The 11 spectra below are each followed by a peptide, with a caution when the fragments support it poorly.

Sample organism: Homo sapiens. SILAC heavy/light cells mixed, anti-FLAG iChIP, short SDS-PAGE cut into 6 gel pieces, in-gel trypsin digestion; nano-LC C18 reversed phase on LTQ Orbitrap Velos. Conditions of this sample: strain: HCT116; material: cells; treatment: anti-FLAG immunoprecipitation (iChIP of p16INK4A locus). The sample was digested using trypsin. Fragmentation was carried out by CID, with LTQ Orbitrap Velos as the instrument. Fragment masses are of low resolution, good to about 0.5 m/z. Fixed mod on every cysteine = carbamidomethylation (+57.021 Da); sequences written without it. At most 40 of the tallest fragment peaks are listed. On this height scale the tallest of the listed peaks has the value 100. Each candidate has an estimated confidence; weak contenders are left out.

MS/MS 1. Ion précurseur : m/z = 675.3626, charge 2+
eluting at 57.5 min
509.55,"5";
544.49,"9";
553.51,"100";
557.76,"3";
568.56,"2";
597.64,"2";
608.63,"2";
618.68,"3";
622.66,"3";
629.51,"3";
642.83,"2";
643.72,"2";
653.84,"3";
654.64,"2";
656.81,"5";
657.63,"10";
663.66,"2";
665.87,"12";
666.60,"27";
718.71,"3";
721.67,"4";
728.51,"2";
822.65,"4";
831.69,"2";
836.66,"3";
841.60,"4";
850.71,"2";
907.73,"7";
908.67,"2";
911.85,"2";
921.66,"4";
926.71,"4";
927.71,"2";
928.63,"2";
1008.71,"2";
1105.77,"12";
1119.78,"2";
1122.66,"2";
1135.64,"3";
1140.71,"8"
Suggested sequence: DEPTGEVLSLVGK(+6.02) 99%
Taxon: Homo sapiens
Ions assigned:
553.51,y11(2+)
666.60,prec-18(2+)
1105.77,y11
544.49,y11-18(2+)
1140.71,b11
907.73,y9
509.55,y5
841.60,b8
721.67,y7
622.66,y6
629.51,b6
728.51,b7
850.71,y8
928.63,b9
1122.66,b11-18
908.67,y9 isotope

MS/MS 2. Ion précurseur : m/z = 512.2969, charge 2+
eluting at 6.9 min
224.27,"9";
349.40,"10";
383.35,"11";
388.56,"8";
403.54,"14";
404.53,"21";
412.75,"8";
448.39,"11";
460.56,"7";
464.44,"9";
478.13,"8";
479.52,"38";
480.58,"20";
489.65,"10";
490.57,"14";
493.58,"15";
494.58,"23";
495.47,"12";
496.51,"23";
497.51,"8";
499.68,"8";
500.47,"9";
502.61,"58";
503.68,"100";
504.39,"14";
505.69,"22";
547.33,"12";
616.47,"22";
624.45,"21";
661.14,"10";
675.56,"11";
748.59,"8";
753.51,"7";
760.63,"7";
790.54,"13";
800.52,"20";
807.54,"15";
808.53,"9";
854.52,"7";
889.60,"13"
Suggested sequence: K(+6.02)VDQPPEAK(+6.02) 99%
Taxon: Homo sapiens
Ions assigned:
503.68,prec-18(2+)
800.52,b7
790.54,y7
889.60,y8
547.33,y5
675.56,y6
349.40,b3
224.27,y2
854.52,b8-17
460.56,b4-17

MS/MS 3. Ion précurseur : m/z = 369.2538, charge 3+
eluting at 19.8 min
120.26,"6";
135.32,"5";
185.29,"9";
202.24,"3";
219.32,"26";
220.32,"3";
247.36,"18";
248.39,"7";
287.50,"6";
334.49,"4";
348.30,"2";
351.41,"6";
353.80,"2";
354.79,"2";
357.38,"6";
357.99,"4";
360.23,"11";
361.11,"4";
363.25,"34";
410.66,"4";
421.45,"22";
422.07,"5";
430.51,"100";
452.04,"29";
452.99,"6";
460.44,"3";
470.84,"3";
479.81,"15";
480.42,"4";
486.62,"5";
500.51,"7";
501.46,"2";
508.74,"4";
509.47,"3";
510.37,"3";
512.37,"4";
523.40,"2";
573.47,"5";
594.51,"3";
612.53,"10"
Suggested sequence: FVIK(+6.02)PIDK(+6.02)K(+6.02) 95%
Ions assigned:
430.51,y7(2+)
363.25,prec-18(3+)
219.32,a2
421.45,y7-18(2+)
247.36,b2
479.81,y8(2+)
360.23,b3
612.53,y5

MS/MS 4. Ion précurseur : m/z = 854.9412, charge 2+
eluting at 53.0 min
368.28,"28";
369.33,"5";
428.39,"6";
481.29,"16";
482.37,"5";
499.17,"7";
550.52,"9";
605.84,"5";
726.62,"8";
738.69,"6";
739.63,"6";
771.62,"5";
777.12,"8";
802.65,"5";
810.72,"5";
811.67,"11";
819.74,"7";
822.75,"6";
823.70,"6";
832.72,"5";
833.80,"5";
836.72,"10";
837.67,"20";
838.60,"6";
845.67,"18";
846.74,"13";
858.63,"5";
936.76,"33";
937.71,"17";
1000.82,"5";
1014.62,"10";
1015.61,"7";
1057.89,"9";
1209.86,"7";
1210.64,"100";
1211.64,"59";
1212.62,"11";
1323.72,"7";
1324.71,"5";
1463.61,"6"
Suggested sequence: EQQLPVNEETLFQK(+6.02) 75% / anything else 25%
Ions assigned:
1210.64,y10
1211.64,y10 isotope
368.28,b3-18
845.67,prec-18(2+)
481.29,b4-18
1014.62,y8
726.62,y12(2+)
499.17,b4
1323.72,y11
1015.61,y8 isotope
428.39,y3
771.62,y6
1324.71,y11 isotope
605.84,y10(2+)

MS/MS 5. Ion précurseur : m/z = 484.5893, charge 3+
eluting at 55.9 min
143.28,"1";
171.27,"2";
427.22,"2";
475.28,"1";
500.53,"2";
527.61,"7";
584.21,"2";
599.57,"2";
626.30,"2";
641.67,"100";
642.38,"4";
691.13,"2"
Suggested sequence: HQSFVLVGETGSGK(+6.02) 75% / anything else 25%
Ions assigned:
641.67,y7
599.57,b5
500.53,b4

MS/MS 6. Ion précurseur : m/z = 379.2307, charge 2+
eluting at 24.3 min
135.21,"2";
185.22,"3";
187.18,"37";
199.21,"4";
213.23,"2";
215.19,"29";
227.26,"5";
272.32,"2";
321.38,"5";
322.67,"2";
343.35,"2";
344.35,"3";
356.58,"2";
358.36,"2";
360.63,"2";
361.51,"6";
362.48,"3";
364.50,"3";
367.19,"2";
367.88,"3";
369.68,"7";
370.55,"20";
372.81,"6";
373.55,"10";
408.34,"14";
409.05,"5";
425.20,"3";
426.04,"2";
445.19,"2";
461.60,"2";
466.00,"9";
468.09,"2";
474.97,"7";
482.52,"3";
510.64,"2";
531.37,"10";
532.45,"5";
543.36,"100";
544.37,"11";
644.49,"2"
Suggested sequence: TLGLYGK(+6.02) 80% / anything else 20%
Ions assigned:
543.36,y5
187.18,a2
215.19,b2
370.55,prec-18(2+)
544.37,y5 isotope
373.55,y3
135.21,y1-18

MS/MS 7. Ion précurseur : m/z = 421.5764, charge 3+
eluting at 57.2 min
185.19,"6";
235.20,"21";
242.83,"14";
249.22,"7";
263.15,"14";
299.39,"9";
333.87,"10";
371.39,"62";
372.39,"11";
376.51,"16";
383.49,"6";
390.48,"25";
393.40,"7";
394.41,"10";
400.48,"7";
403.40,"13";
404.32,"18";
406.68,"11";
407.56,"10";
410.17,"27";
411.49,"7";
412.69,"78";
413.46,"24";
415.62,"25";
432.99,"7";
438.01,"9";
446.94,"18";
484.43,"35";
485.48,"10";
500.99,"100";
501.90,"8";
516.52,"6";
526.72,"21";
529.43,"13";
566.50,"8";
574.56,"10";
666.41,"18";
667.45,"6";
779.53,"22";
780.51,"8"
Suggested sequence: DFK(+6.02)PGDLIFAK(+6.02) 95%
Taxon: Homo sapiens
Ions assigned:
500.99,y9(2+)
371.39,y3
484.43,y4
390.48,b7(2+)
779.53,b7
235.20,a2
446.94,b8(2+)
666.41,b6
376.51,y7-18(2+)
263.15,b2
242.83,y4(2+)
372.39,y3 isotope
574.56,y10(2+)
333.87,b6(2+)
485.48,y4 isotope
299.39,y5(2+)
438.01,b8-18(2+)
780.51,b7 isotope
667.45,b6 isotope
383.49,y10(3+)

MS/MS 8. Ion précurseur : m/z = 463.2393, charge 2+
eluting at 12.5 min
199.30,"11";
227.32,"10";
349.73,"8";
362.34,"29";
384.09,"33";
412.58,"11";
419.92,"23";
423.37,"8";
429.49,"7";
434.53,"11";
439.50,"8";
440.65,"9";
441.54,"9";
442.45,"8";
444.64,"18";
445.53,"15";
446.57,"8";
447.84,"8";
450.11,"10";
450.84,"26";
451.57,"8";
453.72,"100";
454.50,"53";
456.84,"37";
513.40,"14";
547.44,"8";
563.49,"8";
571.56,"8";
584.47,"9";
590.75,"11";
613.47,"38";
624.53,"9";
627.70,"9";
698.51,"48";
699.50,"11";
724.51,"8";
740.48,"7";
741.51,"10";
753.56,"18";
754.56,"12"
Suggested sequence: SPQPESFK(+6.02) 60% / anything else 40%
Ions assigned:
613.47,y5
419.92,y7(2+)
741.51,y6

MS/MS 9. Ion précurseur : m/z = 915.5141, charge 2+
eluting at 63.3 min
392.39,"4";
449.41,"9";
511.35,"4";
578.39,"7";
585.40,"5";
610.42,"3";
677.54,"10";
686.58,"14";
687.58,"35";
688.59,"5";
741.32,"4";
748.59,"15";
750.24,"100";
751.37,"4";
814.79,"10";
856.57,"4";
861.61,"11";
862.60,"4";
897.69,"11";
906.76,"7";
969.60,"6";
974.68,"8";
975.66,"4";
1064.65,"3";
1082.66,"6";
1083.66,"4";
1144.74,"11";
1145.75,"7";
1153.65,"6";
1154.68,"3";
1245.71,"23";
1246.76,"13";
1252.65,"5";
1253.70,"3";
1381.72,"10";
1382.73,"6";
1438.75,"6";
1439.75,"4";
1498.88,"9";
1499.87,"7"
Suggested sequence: TTEPGVTGLLLAVEGPAAK(+6.02) 99%
Taxon: Homo sapiens
Ions assigned:
750.24,y16(2+)
1245.71,y13
748.59,y8
686.58,b7
1246.76,y13 isotope
861.61,y9
1144.74,y12
814.79,y17(2+)
677.54,y7
1381.72,b14
1498.88,y16
449.41,y5
974.68,y10
906.76,prec-18(2+)
578.39,y6
1499.87,y16 isotope
1145.75,y12 isotope
1153.65,b12
1082.66,b11
1438.75,b15
969.60,b10
1382.73,b14 isotope
585.40,b6
1252.65,b13
1439.75,b15 isotope
856.57,b9
862.60,y9 isotope
975.66,y10 isotope
1083.66,b11 isotope
392.39,y4
1253.70,b13 isotope
1154.68,b12 isotope
1064.65,b11-18

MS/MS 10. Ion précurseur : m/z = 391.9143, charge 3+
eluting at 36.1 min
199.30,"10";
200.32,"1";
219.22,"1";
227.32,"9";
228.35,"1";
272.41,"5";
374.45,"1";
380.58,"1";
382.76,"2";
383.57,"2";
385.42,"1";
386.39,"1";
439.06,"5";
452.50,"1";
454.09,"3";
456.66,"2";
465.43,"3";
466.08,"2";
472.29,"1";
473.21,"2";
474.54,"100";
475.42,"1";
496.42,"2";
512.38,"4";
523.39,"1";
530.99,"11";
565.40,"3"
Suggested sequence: LLASTLVHSVK(+6.02) 55% / anything else 45%
Ions assigned:
474.54,y9(2+)
530.99,y10(2+)
199.30,a2
227.32,b2
439.06,y8(2+)
465.43,y9-18(2+)

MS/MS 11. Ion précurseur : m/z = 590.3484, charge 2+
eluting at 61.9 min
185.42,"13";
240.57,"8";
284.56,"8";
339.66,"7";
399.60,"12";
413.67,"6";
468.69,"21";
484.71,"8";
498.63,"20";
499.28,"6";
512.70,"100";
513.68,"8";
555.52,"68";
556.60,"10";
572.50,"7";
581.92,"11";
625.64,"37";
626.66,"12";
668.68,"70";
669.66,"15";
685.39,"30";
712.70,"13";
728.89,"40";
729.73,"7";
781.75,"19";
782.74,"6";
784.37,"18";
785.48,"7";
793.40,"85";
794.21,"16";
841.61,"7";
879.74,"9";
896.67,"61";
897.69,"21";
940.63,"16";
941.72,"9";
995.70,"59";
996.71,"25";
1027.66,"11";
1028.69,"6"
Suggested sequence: ALVDILSEVSK(+6.02) 99%
Taxon: Homo sapiens
Ions assigned:
512.70,b5
668.68,y6
555.52,y5
896.67,y8
995.70,y9
625.64,b6
996.71,y9 isotope
897.69,y8 isotope
468.69,y4
498.63,y9(2+)
781.75,y7
940.63,b9
669.66,y6 isotope
712.70,b7
185.42,b2
626.66,b6 isotope
399.60,b4
1027.66,b10
556.60,y5 isotope
941.72,b9 isotope
879.74,y8-17
240.57,y2
284.56,b3
513.68,b5 isotope
339.66,y3
841.61,b8
1028.69,b10 isotope
782.74,y7 isotope